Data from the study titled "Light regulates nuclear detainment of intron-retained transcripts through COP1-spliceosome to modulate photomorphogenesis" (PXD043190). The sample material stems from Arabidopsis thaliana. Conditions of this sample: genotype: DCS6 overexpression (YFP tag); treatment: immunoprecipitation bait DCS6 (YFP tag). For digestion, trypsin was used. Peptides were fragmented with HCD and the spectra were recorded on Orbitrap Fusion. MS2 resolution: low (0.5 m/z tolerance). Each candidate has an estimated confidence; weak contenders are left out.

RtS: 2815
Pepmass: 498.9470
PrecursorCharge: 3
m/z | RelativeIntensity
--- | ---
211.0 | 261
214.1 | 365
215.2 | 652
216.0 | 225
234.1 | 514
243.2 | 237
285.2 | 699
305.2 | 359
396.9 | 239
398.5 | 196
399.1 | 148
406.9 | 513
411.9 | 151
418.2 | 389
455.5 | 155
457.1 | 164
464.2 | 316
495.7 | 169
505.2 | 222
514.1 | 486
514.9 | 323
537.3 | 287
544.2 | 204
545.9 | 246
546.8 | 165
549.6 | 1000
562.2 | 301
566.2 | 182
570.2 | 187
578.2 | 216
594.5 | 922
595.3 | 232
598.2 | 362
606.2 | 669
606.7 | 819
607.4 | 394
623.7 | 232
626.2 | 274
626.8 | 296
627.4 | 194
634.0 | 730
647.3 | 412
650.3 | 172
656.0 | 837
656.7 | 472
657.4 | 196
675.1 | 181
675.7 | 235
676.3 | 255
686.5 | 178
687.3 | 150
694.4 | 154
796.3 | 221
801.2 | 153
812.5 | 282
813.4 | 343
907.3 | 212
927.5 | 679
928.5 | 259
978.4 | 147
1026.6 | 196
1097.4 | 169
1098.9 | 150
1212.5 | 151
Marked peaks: y2 +SK at 234.1, y3 +A at 305.2, y5 +TV at 505.2, y6 +G at 562.2, y8 +HL at 812.5, y8²⁺ at 406.9, y9 +D at 927.5, y9²⁺ at 464.2, y10 +V at 1026.6, y10²⁺ at 514.1, y11 +A at 1097.4, y11²⁺ at 549.6, y12²⁺ +N at 606.7, y13²⁺ +V at 656.0, b10²⁺ at 495.7, b14²⁺ at 675.1, y6-H2O at 544.2, b11-H2O²⁺ at 537.3, y9 isotope at 928.5
ID: ALVNAVDHLGTVASK
Confidence: confident, 99%
Other candidates: none close
Modifications: none | Elemental formula: C65H111N19O21 | Share of listed intensity explained: 37% | Protein: Protein ABIL1 (ABIL1, Q8S8M5) | Position in protein: 71-85 | Organism: Arabidopsis thaliana | Residues whose order the peaks leave open: A1-L2, H8-L9, T11-V12